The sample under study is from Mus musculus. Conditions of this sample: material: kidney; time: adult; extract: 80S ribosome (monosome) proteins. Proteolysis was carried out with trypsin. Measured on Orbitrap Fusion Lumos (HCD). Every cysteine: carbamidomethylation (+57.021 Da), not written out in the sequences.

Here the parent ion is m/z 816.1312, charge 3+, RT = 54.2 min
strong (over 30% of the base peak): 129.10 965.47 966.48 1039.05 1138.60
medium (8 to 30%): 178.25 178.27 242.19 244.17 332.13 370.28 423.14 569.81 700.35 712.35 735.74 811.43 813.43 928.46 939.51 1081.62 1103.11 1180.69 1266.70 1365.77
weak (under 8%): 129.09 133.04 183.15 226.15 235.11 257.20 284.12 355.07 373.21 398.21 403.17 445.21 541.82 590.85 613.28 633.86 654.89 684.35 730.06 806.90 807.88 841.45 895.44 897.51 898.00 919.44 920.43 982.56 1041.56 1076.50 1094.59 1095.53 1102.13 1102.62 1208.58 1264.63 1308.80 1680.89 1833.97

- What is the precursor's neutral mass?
  First m/z − 1.00728, then × 3: 2445.372 Da.

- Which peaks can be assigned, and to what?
  y2 +PK 244.17
y3 +E 373.21
y6 +PTE 700.35
y7 +L 813.43
y8 +D 928.46
y9 +I 1041.56
y10 +P 1138.60
y10²⁺ 569.81
y11 +K 1266.70
y11²⁺ 633.86
y12 +V 1365.77
y15 +TDV 1680.89
y16²⁺ +I 897.51
y19²⁺ +PAD 1039.05
y20²⁺ +K 1103.11
y20³⁺ 735.74
b2 +LK 242.19
b3 +K 370.28
b9 982.56
b10 +V 1081.62
b11 +V 1180.69
b11²⁺ 590.85
b12 +K 1308.80
b12²⁺ 654.89
b20²⁺ 1102.13
y1-H2O 129.10
y2-H2O 226.15
y7-H2O²⁺ 398.21
y20-NH3²⁺ 1094.59
internal-KK 257.20
internal-PAD 284.12
internal-PADITD 613.28

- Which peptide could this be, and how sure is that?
  #1 LKKPADITDVVKPIDLPTEEPK (99%)